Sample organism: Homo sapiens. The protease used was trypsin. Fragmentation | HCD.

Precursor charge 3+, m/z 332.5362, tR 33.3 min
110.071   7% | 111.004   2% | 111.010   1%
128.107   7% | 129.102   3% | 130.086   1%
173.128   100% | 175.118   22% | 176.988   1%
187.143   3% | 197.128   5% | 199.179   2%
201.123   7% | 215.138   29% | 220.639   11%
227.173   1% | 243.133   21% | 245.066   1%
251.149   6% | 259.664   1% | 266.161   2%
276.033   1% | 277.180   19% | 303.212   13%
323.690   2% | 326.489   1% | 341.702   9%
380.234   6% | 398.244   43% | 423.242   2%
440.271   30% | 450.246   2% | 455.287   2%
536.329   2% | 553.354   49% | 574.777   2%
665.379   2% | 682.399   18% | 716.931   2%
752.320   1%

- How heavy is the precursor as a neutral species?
  Applying (m/z − 1.00728) × 3 yields 994.587 Da.

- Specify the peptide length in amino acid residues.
  8 amino acid residues.

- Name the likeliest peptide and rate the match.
  SLLELHKR, 0.99

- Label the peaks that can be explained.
  110.071: H immonium, 173.128: a2, 175.118: y1, 199.179: LL-CO internal, 201.123: b2, 215.138: LE-CO internal, 220.639: y3 2+, 227.173: LL internal, 243.133: LE internal, 251.149: LH internal, 266.161: HK internal, 277.180: y4 2+, 303.212: y2, 341.702: y5 2+, 398.244: y6 2+, 423.242: y3-NH3, 440.271: y3, 536.329: y4-NH3, 553.354: y4, 682.399: y5

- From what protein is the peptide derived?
  Serine/threonine-protein kinase PLK1 (PLK1, P53350), residues 137 to 144.